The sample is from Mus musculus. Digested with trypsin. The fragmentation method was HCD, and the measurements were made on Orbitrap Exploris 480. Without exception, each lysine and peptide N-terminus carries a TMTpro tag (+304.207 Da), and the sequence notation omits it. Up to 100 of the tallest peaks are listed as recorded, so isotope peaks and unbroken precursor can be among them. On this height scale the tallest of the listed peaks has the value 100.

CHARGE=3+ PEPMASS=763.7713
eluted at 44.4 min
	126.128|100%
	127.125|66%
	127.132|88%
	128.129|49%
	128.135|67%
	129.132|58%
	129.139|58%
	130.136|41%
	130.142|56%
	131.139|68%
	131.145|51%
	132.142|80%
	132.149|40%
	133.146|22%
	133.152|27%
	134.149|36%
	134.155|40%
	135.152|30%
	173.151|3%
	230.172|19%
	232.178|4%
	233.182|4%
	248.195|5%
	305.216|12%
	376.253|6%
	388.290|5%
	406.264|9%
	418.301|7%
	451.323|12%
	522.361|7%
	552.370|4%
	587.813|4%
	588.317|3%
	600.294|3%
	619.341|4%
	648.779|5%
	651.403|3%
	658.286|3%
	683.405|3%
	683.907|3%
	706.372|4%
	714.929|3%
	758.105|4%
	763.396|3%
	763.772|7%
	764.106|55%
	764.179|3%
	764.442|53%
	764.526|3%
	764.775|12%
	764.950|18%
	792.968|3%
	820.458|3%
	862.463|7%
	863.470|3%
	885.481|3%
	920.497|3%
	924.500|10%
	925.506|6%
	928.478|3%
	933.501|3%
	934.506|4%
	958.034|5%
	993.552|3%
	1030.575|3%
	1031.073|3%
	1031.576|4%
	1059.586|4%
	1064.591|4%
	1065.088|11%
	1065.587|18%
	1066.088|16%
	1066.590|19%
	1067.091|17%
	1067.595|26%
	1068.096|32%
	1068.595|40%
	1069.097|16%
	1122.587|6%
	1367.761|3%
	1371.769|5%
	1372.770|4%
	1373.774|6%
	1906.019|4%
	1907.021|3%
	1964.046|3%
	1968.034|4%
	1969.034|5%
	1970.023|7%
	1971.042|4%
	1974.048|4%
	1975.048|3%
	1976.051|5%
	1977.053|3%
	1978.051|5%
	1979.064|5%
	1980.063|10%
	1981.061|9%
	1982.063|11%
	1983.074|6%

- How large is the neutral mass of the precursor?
  The calculation (m/z − 1.00728) × 3 returns 2288.292 Da.

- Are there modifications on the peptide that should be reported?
  None to report.

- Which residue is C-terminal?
  K = lysine.

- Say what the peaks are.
  y(1) +K	451.323
y(2) +A	522.361
y(3) +E	651.403
y(6) +GSE	924.500
b(1) +A	376.253
b(4) +GGE	619.341
b(5) +S	706.372
b(7) +GV	862.463
b(8) +A	933.501
b(9)^2+ +K	683.405
y(13)-NH3^2+	920.497
p^3+	763.772
cleaved tag	305.216
reporter	126.128
reporter	127.125
reporter	127.132
reporter	128.129
reporter	128.135
reporter	129.132
reporter	129.139
reporter	130.136
reporter	130.142
reporter	131.139
reporter	131.145
reporter	132.142
reporter	132.149
reporter	133.146
reporter	133.152
reporter	134.149
reporter	134.155
reporter	135.152
b(9)^2+ isotope	683.907
b(7) isotope	863.470
y(6) isotope	925.506

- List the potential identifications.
  #1 AGGESGVAKGSEEAK | firm

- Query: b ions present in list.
  b1, b4, b5, b7, b8 and b9.